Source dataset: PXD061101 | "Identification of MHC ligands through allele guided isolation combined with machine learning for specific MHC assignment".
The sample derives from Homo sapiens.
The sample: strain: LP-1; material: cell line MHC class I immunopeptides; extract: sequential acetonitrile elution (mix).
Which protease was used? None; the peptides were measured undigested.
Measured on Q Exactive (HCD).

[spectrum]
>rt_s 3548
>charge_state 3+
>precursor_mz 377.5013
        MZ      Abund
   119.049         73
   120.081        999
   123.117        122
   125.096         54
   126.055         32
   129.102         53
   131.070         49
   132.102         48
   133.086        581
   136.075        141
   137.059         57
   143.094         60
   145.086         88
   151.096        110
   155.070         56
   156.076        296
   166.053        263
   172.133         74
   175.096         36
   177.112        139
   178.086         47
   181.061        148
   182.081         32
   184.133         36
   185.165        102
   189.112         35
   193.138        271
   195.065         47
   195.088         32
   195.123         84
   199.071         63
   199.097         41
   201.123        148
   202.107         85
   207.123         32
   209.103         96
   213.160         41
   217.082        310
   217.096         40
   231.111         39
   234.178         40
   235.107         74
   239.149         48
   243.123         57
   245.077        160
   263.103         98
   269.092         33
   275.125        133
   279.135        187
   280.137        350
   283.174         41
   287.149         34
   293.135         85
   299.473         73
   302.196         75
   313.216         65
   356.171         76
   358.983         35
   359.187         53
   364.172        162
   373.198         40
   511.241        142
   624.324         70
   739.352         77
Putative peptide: DEFDLFAHH, probability 0.99
Modified residues: none | Chemical formula: C52H67N13O16 | Mass error: -0.7 ppm | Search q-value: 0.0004 | From protein: Origin recognition complex subunit 4 (ORC4, O43929) | Location: 159-167 | Organism: Homo sapiens
Annotation:
m/z 120.081: immonium F
m/z 156.076: y1
m/z 217.082: a2
m/z 245.077: b2
m/z 275.125: y2-H2O
m/z 293.135: y2
m/z 356.171: int(FAH)
m/z 364.172: y3
m/z 511.241: y4
m/z 624.324: y5
m/z 739.352: y6